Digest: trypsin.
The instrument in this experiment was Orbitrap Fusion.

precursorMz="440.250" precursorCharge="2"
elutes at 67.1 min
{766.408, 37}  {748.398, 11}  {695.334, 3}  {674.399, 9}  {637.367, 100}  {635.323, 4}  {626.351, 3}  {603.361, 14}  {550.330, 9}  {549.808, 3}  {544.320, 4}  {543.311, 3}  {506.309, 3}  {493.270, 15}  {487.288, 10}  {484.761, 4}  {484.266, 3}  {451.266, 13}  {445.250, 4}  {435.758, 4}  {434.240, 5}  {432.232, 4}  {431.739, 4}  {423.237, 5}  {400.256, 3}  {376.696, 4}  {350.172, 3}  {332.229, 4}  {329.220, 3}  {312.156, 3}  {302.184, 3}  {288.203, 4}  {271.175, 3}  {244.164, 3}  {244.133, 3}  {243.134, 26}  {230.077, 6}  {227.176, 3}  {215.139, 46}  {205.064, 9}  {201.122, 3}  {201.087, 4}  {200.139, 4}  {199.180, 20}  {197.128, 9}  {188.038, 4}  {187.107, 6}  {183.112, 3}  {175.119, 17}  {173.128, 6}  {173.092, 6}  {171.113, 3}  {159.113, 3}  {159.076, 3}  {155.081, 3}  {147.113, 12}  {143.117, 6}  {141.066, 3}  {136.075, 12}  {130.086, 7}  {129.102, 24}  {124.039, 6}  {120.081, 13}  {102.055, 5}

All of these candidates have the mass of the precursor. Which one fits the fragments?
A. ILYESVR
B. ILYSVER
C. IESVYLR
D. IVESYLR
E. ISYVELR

Choice C, IESVYLR.

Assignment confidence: very strong, 99%
Ion assignments:
imm E: 102.055
imm Y: 136.075
int SV-CO: 159.113
y1: 175.119
int SV: 187.107
a2: 215.139
b2: 243.134
y2-NH3: 271.175
y2: 288.203
b3-H2O: 312.156
int SVY: 350.172
p-NH3 2+: 431.739
y3-NH3: 434.240
y3: 451.266
y4: 550.330
y5: 637.367
y6-H2O: 748.398
y6: 766.408